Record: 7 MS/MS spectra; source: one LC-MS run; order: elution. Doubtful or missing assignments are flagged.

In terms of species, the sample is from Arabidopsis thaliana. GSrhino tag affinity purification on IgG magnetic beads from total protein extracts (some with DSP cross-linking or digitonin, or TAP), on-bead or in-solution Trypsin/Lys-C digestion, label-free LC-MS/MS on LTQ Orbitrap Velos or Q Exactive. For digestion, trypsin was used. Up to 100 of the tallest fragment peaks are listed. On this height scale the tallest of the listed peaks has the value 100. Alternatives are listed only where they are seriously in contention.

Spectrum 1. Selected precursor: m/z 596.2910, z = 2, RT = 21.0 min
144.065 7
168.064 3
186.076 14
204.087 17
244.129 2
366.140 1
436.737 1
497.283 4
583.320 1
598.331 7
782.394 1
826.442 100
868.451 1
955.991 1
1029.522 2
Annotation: no ion series assigned
Top candidate: unassigned

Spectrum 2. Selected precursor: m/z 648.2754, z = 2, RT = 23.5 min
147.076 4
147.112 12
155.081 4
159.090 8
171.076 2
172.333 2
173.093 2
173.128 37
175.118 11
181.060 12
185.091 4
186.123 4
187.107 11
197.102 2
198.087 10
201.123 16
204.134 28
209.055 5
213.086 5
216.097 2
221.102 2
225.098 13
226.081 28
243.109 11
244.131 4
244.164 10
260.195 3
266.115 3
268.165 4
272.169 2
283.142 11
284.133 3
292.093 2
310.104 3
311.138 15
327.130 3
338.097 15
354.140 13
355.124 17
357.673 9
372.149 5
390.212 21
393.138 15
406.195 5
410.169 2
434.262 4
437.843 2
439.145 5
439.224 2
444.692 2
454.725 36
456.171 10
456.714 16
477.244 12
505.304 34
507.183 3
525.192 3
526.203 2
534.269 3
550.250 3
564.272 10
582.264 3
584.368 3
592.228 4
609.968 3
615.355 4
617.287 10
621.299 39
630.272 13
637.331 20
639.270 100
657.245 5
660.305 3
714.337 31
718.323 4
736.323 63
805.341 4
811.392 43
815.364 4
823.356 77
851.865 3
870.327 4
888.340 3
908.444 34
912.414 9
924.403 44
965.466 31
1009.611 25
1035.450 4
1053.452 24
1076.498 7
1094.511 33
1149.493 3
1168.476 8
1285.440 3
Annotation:
147.11,y1+ +K
204.13,y2+ +G
390.21,y3+ +W
477.24,y4+ +S
564.27,y5+ +S
621.30,y6+ +G
736.32,y7+ +N[Deamidated]
823.36,y8+ +S
924.40,y9+ +T
1053.45,y10+ +E
243.11,b2+ +QN
372.15,b3+ +E
186.12,y2-H2O+
187.11,y2-NH3+
805.34,y8-H2O+
225.10,b2-H2O+
226.08,b2-NH3+
354.14,b3-H2O+
355.12,b3-NH3+
456.17,b4-NH3+
657.25,b6-H2O+
639.27,parent-H2O++
159.09,Imm-W
Top candidate: QNETSN[Deamidated]GSSWGK
Reliability: high
Also possible: none found
Share of listed intensity explained: 46%; Order not fixed by the main ion series: Q1-N2

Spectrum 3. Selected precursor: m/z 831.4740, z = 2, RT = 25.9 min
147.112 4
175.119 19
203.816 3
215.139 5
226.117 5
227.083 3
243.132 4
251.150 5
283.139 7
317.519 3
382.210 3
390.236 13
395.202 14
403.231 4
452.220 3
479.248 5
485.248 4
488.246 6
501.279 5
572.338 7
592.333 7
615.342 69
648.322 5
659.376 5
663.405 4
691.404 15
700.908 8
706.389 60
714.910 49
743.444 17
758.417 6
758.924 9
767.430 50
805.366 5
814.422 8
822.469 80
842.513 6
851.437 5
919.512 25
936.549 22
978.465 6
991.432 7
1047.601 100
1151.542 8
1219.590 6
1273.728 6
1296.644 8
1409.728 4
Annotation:
147.11,y1+ +K
390.24,y4+ +GVS
615.34,y6+ +PQ
743.44,y7+ +K
842.51,y8+ +V
479.25,b4+
592.33,b5+ +I
691.40,b6+ +V
919.51,b8+ +EV
1047.60,b9+ +K
714.91,b13++
758.42,b14++ +S
706.39,b13-NH3++
663.41,a6+
822.47,parent-H2O++
226.12,internal PQ
251.15,internal HI
283.14,internal PQG
382.21,internal PQGV
758.92,b14++ isotope
Top candidate: RGQHIVEVKPQGVSK
Reliability: fairly high
Also possible: none found
Share of listed intensity explained: 68%; Order not fixed by the main ion series: R1-H4, P10-Q11, G12-V13

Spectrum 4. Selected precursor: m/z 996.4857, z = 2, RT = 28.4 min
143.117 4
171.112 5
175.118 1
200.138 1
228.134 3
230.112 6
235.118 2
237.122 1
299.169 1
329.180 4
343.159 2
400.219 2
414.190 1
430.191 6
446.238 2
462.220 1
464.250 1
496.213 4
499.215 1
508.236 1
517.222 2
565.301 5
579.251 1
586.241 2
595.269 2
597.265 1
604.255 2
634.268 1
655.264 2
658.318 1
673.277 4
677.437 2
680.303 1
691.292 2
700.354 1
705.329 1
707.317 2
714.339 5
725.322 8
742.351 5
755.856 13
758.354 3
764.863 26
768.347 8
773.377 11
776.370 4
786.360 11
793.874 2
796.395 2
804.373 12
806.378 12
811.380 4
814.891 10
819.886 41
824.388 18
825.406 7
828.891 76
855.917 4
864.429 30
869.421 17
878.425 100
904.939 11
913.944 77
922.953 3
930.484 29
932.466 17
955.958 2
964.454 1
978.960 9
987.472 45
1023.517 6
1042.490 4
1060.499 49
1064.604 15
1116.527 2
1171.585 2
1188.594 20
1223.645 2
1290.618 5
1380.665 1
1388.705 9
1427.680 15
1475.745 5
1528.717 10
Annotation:
237.12,y2+ +AF
464.25,y4+ +QV
565.30,y5+ +T
1060.50,y10+
1188.59,y11+ +K
1388.71,y13+ +SL
1475.75,y14+ +S
825.41,y16++ +SS
171.11,b2+ +GL
228.13,b3+ +G
343.16,b4+ +D
430.19,b5+ +S
517.22,b6+ +S
604.26,b7+ +S
691.29,b8+ +S
804.37,b9+ +L
932.47,b10+ +K
1290.62,b14+
1427.68,b15+ +H
714.34,b15++
1528.72,b16+ +T
764.86,b16++
828.89,b17++ +Q
878.43,b18++ +V
913.94,b19++ +A
446.24,y4-H2O+
1042.49,y10-H2O+
773.38,y15-NH3++
499.22,b6-H2O+
586.24,b7-H2O+
673.28,b8-H2O+
786.36,b9-H2O+
705.33,b15-H2O++
755.86,b16-H2O++
819.89,b17-H2O++
869.42,b18-H2O++
904.94,b19-H2O++
143.12,a2+
200.14,a3+
776.37,a9+
987.47,parent-H2O++
230.11,internal TQ
299.17,internal QVA
329.18,internal TQV
400.22,internal KPSS
496.21,internal PSSSH
597.27,internal PSSSHT
Top candidate: GLGDSSSSLKPSSSHTQVAF
Reliability: high
Also possible: none found
Share of listed intensity explained: 77%; Protein's organism: Arabidopsis thaliana; Cleavage: one end was not made by the enzyme; Order not fixed by the main ion series: G1-L2, P11-S14

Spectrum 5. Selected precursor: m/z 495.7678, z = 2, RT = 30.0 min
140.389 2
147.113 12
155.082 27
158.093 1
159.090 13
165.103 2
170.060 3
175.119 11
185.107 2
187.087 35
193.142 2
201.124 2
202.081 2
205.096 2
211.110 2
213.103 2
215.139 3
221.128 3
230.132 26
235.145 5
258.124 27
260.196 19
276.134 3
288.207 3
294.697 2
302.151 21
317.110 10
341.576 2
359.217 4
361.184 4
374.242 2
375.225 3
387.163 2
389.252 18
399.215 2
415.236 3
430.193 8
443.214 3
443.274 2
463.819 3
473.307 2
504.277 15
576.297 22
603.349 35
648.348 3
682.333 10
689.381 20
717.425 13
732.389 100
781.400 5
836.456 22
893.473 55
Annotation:
147.11,y1+ +K
260.20,y2+ +L
375.23,y3+ +D
576.30,y5+ +SN
689.38,y6+ +L
836.46,y7+ +F
893.47,y8+ +G
155.08,b2+ +PG
302.15,b3+ +F
415.24,b4+ +L
317.11,internal SND
430.19,internal LSND
Top candidate: PGFLSNDLK
Reliability: high
Also possible: none found
Share of listed intensity explained: 37%; Order not fixed by the main ion series: S5-N6

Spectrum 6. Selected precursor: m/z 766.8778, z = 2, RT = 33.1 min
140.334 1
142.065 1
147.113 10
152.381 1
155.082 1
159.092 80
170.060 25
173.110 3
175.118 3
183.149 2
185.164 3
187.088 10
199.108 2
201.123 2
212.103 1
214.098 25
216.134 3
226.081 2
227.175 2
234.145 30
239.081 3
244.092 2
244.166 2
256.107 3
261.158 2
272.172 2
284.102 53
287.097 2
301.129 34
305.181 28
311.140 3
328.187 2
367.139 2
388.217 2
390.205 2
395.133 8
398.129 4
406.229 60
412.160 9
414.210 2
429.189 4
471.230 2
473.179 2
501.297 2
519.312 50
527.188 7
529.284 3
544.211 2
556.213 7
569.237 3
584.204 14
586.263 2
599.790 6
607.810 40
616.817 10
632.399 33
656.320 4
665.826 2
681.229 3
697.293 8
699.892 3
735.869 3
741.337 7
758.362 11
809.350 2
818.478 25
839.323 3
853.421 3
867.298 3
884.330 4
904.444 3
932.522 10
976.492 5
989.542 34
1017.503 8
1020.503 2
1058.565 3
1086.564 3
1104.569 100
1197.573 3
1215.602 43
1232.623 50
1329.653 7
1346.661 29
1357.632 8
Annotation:
147.11,y1+ +K
234.15,y2+ +S
305.18,y3+ +A
406.23,y4+ +T
519.31,y5+ +L
632.40,y6+ +L
818.48,y7+ +W
932.52,y8+ +N
989.54,y9+ +G
1104.57,y10+ +N[Deamidated]
1232.62,y11+ +Q
616.82,y11++
1346.66,y12+ +N
301.13,b2+ +WN
429.19,b3+ +Q
544.21,b4+ +N[Deamidated]
216.13,y2-H2O+
388.22,y4-H2O+
501.30,y5-H2O+
1086.56,y10-H2O+
1215.60,y11-NH3+
607.81,y11-H2O++
1329.65,y12-NH3+
284.10,b2-NH3+
412.16,b3-NH3+
527.19,b4-NH3+
584.20,b5-NH3+
884.33,b7-NH3+
758.36,parent-NH3++
227.18,internal LL
244.09,internal QN[Deamidated]
287.10,internal N[Deamidated]GN
414.21,internal NWL
473.18,internal N[Deamidated]GNW
159.09,Imm-W
Top candidate: WNQN[Deamidated]GNWLLTASK
Reliability: high
Also possible: none found
Share of listed intensity explained: 79%; Order not fixed by the main ion series: none

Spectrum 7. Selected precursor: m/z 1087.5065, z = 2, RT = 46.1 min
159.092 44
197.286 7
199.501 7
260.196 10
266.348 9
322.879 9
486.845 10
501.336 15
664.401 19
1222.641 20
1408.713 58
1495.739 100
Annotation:
260.20,y2+ +LK
501.34,y4+ +LQ
664.40,y5+ +Y
1222.64,y10+
1408.71,y11+ +W
1495.74,y12+ +S
159.09,Imm-W
Top candidate: NGSWSFSWDQDSLYLQLK
Reliability: fairly high
Also possible: none found
Share of listed intensity explained: 87%; Protein's organism: Arabidopsis thaliana; Order not fixed by the main ion series: N1-F6, D9-L13, L15-Q16, L17-K18